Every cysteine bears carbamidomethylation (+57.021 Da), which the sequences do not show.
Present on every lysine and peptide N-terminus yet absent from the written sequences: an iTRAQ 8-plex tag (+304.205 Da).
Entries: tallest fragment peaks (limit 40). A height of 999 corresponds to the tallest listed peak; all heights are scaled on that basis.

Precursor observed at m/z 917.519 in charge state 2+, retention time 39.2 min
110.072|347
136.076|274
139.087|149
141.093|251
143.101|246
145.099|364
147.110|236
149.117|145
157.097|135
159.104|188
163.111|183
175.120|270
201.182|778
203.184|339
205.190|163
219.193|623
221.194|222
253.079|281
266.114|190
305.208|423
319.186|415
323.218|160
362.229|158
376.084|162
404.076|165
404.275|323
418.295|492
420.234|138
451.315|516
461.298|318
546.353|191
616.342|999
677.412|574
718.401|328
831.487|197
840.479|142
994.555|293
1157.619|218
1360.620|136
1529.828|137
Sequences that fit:
1. LQGDLYYPEK - 99%
PTMs: only the fixed ones
Formula: C71[13C]14H132N18[15N]2O24
Monoisotopic mass: 1833.0134 Da
Matched intensity: 27%
Backbone bonds with an ion: 7 of 9
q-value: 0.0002
Precursor neutral mass: 1833.023 Da
Annotated peaks:
ion	m/z
y3	677.41
y1	451.32
b1	418.30
b4	718.40
b6	994.56
immonium Y	136.08
b7	1157.62
b5	831.49
b2	546.35
y4	840.48

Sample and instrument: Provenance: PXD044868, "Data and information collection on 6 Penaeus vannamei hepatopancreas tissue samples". The sample derives from Penaeus vannamei. Sample details: material: hepatopancreas; treatment: white spot syndrome virus infection; time: 12 h post infection. Peptides were produced with trypsin as the protease. Analysis was carried out on Q Exactive HF.